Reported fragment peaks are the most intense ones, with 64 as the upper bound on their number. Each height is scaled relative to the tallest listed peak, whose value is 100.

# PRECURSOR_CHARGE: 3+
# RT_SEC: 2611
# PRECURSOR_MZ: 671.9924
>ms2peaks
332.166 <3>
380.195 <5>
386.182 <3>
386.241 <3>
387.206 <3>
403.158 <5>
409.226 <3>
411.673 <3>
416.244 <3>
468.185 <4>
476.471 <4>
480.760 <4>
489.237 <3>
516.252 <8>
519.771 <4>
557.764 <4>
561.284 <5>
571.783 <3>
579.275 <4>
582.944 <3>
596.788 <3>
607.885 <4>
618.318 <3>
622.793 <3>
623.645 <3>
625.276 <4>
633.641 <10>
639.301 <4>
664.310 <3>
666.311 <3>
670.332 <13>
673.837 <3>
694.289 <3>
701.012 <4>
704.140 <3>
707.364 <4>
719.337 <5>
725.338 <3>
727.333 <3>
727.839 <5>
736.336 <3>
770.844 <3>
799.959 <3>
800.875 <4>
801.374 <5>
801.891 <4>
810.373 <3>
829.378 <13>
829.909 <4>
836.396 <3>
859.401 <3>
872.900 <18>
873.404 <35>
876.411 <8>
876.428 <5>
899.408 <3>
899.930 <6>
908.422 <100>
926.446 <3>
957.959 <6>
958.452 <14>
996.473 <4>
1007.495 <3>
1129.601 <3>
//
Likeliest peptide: VVASGFDFANGISM(+15.99)SPDRK
Probability: 90%
Modified residues: oxidation on M14
Error: -3.6 ppm
Bond coverage: 7 of 18
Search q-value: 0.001
Protein: Paraoxonase (PON1, Q2KIW1)
Labelled peaks: 666.311 prec-NH3(3+), 727.333 y13(2+), 727.839 y13(2+) 13C, 800.875 y14(2+), 801.374 y14(2+) 13C, 829.378 y15(2+), 836.396 y7, 872.900 y16(2+), 873.404 y16(2+) 13C, 876.428 b9-H2O, 899.408 y17-H2O(2+), 908.422 y17(2+), 957.959 y18(2+), 1007.495 prec(2+)

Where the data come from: The sample material stems from Bos taurus. The sample: material: feces; setting: rewilded free-ranging herd, forest and coastal foraging; extract: microbial cell protein, in-gel tryptic digest. Enzyme used for proteolysis: trypsin. Spectra from timsTOF Pro.